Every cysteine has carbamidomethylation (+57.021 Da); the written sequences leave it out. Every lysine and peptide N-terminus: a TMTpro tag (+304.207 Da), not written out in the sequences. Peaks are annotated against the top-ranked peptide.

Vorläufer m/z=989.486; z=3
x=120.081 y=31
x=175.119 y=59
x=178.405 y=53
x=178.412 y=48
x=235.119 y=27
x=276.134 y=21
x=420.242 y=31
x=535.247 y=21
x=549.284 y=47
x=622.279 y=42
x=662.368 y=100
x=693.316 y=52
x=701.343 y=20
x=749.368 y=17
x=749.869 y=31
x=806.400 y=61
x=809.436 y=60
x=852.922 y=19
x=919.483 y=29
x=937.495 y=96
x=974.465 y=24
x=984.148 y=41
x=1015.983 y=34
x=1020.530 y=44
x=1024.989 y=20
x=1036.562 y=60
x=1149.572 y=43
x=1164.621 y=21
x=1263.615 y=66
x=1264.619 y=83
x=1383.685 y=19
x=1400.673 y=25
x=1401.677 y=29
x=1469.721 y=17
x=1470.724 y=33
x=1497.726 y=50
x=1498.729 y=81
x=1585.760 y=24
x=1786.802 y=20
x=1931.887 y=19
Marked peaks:
175.119,y_1
535.247,y_5
622.279,y_6
693.316,y_7
806.400,y_8
919.483,y_9
1020.530,y_10
1149.572,y_11
1263.615,y_12
1400.673,y_13
1497.726,y_14
749.368,y_14++
420.242,b_1
549.284,b_2
662.368,b_3
809.436,b_4
937.495,b_5
1036.562,b_6
1164.621,b_7
1469.721,b_9
1015.983,b_14-NH3++
235.119,int. PH
276.134,int. FQ
120.081,immonium F
749.869,y_14++ M+1
1264.619,y_12 M+1
1401.677,y_13 M+1
1498.729,y_14 M+1
Peptide: DEIFQVQW(diox)SPHNETILASSGTDR
Assignment confidence: 90%
Calculated monoisotopic mass: 2965.4378 Da | Measured neutral mass: 2965.436 Da

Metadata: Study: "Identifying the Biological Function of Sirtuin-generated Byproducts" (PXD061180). Sample source (organism): Homo sapiens. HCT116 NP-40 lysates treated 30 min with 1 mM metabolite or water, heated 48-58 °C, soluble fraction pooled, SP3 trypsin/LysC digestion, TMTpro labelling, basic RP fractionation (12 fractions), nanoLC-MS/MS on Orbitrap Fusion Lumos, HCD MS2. The enzyme used for digestion was trypsin. MS2 spectra: HCD, acquired on Orbitrap Fusion Lumos.